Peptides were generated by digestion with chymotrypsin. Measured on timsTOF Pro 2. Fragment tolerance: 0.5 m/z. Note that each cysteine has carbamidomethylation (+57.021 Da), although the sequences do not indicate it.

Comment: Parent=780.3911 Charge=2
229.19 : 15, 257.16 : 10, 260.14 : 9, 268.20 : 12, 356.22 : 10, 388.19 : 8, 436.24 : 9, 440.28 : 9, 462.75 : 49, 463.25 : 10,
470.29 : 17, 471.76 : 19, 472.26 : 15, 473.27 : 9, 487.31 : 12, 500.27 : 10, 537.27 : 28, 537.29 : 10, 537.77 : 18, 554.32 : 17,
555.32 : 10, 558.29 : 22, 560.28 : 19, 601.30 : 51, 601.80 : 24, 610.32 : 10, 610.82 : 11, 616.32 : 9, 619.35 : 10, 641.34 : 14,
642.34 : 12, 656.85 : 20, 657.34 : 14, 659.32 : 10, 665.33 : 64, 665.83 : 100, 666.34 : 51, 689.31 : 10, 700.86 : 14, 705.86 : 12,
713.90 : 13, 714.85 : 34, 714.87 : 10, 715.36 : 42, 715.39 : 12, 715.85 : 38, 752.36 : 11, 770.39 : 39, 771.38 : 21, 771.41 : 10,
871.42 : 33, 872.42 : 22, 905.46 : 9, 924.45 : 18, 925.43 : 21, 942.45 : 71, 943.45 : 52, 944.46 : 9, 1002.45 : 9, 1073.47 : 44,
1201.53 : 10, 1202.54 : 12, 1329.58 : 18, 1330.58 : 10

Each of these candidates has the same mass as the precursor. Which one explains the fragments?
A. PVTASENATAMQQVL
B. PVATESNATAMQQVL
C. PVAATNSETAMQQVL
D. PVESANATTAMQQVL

Choice C (PVAATNSETAMQQVL).

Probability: 0.99
Labelled peaks: 268.20 (b3), 440.28 (b5), 470.29 (y4-NH3), 487.31 (y4), 537.27 (b6-NH3), 554.32 (b6), 601.30 (y5-NH3), 641.34 (b7), 689.31 (y6), 752.36 (b8-H2O), 770.39 (b8), 871.42 (b9), 872.42 (b9 isotope), 924.45 (b10-H2O), 925.43 (b10-NH3), 942.45 (b10), 943.45 (b10 isotope), 1073.47 (b11), 1201.53 (b12), 1329.58 (b13), 1330.58 (b13 isotope)